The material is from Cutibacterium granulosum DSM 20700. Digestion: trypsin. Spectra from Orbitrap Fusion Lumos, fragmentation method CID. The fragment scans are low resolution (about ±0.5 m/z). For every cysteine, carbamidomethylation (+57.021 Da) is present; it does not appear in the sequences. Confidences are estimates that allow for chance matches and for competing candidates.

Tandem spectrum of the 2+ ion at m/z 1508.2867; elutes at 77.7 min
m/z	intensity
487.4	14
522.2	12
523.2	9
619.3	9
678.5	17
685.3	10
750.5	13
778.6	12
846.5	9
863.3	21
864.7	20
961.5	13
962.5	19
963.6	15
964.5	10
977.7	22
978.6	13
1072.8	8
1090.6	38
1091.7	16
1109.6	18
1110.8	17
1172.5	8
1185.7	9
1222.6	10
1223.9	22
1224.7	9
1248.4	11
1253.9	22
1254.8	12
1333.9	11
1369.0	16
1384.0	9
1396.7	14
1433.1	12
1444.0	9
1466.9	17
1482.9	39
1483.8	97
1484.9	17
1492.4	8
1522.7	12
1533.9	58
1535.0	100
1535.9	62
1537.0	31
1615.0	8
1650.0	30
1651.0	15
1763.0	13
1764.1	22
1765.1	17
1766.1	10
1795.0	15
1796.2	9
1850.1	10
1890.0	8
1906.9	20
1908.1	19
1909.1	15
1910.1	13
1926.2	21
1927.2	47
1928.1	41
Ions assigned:
678.5,y6+
863.3,y8+ +NA
962.5,y9+ +V
1109.6,y10+ +F
1222.6,y11+ +L
1533.9,y14+ +PTL
1763.0,y16+ +ND
1926.2,y17+ +Y
522.2,b5+
619.3,b6+ +P
864.7,b9+ +SAS
977.7,b10+ +L
1090.6,b11+ +L
1253.9,b12+ +Y
1482.9,b14+ +ND
1906.9,b18+
1072.8,b11-H2O+
1890.0,b18-NH3+
846.5,b9-H2O+ or y8-NH3+
963.6,y9+ M+1
978.6,b10+ M+1
1091.7,b11+ M+1
1254.8,b12+ M+1
1908.1,b18+ M+1
Suggested sequence: GHDVIPSASLLYNDPTLLFVNAGMVPFK
Estimated confidence: 0.90
Alternatives: none in contention
Modifications: none
Calculated monoisotopic mass: 3014.5576 Da
Precursor error: +0.4 ppm
Backbone bonds with an ion: 12 of 27
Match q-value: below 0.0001
Protein: Alanine--tRNA ligase (alaS, U1F2J0)
Organism: Cutibacterium granulosum
Observed mass: 3014.559 Da